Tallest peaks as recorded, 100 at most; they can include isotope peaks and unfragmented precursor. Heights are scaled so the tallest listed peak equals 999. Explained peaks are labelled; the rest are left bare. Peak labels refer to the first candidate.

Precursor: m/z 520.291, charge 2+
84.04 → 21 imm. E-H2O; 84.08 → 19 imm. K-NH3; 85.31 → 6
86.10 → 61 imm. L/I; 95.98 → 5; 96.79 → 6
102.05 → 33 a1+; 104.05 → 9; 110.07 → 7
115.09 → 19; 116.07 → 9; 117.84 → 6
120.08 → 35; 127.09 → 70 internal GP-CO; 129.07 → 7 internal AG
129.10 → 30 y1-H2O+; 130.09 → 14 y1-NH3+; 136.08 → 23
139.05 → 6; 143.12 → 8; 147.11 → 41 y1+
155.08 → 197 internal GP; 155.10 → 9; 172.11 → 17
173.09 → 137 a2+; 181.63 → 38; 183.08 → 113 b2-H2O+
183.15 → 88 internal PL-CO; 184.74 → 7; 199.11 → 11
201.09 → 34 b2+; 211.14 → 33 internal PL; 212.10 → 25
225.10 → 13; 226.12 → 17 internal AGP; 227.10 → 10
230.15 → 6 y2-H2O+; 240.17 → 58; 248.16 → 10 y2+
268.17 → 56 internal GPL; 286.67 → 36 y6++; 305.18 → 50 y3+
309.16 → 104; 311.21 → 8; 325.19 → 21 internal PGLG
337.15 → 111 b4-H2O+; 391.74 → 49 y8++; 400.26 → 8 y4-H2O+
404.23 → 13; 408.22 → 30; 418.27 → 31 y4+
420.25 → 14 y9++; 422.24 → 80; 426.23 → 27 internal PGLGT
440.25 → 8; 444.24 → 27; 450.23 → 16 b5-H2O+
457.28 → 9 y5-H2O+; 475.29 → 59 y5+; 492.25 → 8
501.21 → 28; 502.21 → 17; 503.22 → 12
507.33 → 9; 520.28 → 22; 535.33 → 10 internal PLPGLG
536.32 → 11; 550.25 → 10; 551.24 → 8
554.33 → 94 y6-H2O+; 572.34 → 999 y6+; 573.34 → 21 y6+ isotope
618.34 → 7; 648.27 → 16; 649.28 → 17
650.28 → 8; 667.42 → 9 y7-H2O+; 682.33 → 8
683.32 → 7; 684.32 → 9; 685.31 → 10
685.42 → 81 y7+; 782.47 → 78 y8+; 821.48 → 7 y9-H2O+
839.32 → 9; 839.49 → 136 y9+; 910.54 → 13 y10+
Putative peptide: EAGPLPGLGTK - 99%
Elemental formula: C46H78N12O15
Monoisotopic mass: 1038.5710 Da
Bond coverage: 10 of 10
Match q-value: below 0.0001
Precursor neutral mass: 1038.567 Da

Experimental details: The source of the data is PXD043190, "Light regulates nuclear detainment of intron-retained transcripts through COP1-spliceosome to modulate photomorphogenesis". The specimen is from Arabidopsis thaliana. Sample conditions: genotype: DCS2 overexpression (YFP tag); treatment: immunoprecipitation bait DCS2 (YFP tag). Protease: trypsin. Instrument and fragmentation method: Orbitrap Fusion, HCD.